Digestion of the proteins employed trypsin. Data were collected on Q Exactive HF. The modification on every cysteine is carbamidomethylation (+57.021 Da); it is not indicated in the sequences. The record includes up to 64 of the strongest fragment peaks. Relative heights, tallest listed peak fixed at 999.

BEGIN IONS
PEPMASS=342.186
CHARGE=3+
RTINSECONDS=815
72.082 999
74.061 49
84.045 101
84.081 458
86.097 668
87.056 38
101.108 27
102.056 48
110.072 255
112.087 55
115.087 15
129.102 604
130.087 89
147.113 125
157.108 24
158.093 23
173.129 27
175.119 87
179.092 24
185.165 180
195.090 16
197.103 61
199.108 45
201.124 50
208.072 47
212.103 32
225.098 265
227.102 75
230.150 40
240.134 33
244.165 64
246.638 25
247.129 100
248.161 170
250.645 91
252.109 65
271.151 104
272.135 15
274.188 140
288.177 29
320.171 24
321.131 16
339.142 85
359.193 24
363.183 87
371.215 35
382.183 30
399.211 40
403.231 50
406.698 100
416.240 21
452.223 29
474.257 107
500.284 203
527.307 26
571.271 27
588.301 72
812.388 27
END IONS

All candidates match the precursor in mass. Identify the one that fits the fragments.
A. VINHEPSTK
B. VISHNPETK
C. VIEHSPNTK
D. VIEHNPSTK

(B)
The matched b and y ions number 5 for A, 8 for B, 6 for C and 6 for D.

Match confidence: almost certain
Peak labels: 72.082 [immonium V] | 74.061 [y(1)^2] | 84.045 [immonium E-18] | 84.081 [immonium K-17] | 86.097 [immonium L/I] | 87.056 [immonium N] | 101.108 [immonium K] | 102.056 [immonium E] | 110.072 [immonium H] | 129.102 [y(1)-18] | 130.087 [y(1)-17] | 147.113 [y(1)] | 173.129 [internal IS-28] | 185.165 [a(2)] | 197.103 [internal SH-28] | 199.108 [internal PE-28] | 201.124 [internal IS] | 212.103 [internal NP] | 225.098 [internal SH] | 227.102 [internal PE] | 230.150 [y(2)-18] | 248.161 [y(2)] | 252.109 [internal HN] | 321.131 [internal SHN-18] | 339.142 [internal SHN] | 359.193 [y(3)-18] | 363.183 [y(6)^2] | 406.698 [y(7)^2] | 452.223 [internal ISHN] | 474.257 [y(4)] | 571.271 [y(5)-17] | 588.301 [y(5)] | 812.388 [y(7)]